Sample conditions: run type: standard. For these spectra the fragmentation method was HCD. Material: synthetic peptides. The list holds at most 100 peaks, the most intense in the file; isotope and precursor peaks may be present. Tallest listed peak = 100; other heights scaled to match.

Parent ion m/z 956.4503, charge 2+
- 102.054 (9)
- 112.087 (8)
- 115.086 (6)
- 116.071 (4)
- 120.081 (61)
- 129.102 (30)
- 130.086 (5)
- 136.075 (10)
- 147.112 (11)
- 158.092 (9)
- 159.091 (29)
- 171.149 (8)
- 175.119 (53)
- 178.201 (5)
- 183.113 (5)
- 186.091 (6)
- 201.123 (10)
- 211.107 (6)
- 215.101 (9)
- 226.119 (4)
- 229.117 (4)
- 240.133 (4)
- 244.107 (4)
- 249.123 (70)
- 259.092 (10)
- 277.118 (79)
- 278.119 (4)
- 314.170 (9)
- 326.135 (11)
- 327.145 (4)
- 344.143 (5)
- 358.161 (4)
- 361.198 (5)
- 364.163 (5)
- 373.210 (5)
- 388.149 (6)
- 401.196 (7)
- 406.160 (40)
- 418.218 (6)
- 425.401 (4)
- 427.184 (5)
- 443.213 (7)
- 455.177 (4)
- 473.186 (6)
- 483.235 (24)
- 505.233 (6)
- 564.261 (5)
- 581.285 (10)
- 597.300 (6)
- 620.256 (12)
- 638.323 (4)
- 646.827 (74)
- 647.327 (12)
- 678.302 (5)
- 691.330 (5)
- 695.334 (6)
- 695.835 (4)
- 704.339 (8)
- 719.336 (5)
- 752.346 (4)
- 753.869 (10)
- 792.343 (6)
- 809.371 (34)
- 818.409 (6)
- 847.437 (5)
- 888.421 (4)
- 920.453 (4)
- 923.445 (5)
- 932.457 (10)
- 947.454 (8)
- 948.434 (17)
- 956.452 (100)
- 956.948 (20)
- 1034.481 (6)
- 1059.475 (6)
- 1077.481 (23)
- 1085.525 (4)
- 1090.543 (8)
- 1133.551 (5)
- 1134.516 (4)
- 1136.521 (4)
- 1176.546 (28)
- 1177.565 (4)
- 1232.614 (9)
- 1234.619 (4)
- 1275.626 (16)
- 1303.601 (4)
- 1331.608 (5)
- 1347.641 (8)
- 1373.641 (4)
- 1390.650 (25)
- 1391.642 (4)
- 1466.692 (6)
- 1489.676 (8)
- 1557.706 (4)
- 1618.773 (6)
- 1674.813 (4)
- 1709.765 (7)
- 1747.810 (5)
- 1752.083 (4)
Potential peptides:
1. FEEVDVVERGGNYGWR	0.99
Mods: none | Matched intensity: 80% | Neutral mass: 1910.886 Da
Matched peaks:
175.119	y_1
361.198	y_2
418.218	y_3
581.285	y_4
695.334	y_5
752.346	y_6
809.371	y_7
483.235	y_8²⁺
597.300	y_10²⁺
646.827	y_11²⁺
704.339	y_12²⁺
753.869	y_13²⁺
277.118	b_2
406.160	b_3
505.233	b_4
620.256	b_5
719.336	b_6
818.409	b_7
947.454	b_8
1331.608	b_12
158.092	y_1-NH3
401.196	y_3-NH3
564.261	y_4-NH3
678.302	y_5-NH3
792.343	y_7-NH3
948.434	y_8-NH3
1077.481	y_9-NH3
1176.546	y_10-NH3
1275.626	y_11-NH3
638.323	y_11-NH3²⁺
1390.650	y_12-NH3
1618.773	y_14-NH3
1747.810	y_15-NH3
388.149	b_3-H2O
1085.525	b_9-H2O
249.123	a_2
691.330	a_6
956.452	precursor²⁺
201.123	internal-EV-CO
211.107	internal-EV-H2O
215.101	internal-VD
229.117	internal-EV
244.107	internal-GW
259.092	internal-EE
314.170	internal-VDV
326.135	internal-EVD-H2O
344.143	internal-EVD
358.161	internal-EEV
443.213	internal-EVDV
473.186	internal-EEVD
102.054	E immonium
112.087	R-NH3 immonium
120.081	F immonium
136.075	Y immonium
159.091	W immonium
278.119	b_2+i
647.327	y_11²⁺+i
956.948	precursor²⁺+i
1391.642	y_12-NH3+i